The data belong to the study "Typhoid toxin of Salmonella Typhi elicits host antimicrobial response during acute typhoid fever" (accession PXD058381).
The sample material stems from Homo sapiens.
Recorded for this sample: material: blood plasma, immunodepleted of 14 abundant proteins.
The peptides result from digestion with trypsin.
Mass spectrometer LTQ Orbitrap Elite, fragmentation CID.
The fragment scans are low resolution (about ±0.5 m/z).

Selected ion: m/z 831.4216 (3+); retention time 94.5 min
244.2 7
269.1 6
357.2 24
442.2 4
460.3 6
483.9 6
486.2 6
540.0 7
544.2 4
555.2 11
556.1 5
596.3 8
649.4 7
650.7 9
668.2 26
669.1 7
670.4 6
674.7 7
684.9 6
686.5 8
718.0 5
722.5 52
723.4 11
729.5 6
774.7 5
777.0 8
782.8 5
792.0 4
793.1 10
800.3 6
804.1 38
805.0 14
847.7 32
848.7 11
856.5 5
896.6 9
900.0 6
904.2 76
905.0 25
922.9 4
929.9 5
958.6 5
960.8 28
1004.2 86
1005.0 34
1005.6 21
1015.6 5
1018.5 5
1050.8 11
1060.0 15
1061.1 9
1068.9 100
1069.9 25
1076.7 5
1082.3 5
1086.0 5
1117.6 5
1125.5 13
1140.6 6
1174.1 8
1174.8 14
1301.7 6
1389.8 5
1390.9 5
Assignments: 1068.9 (y18(2+)); 1004.2 (y17(2+)); 904.2 (y15(2+)); 722.5 (y12(2+)); 804.1 (y13(2+)); 847.7 (y14(2+)); 960.8 (y16(2+)); 668.2 (b6-H2O); 357.2 (b3); 1060.0 (y18-NH3(2+) or y18-H2O(2+)); 1125.5 (y19(2+)); 555.2 (b5-H2O); 596.3 (y5); 244.2 (b2); 669.1 (b6-H2O+i); 486.2 (b4); 1389.8 (b12); 1390.9 (b12+i); 556.1 (b5-H2O+i); 442.2 (y4-NH3)
Assignment: (+27.99)-TNLESILSYPKDFTC(+57.02)VHQALK [leaning]; T(+27.99)NLESILSYPKDFTC(+57.02)VHQALK [doubtful]
These differ only in where the modification sits.
Protein's organism: Homo sapiens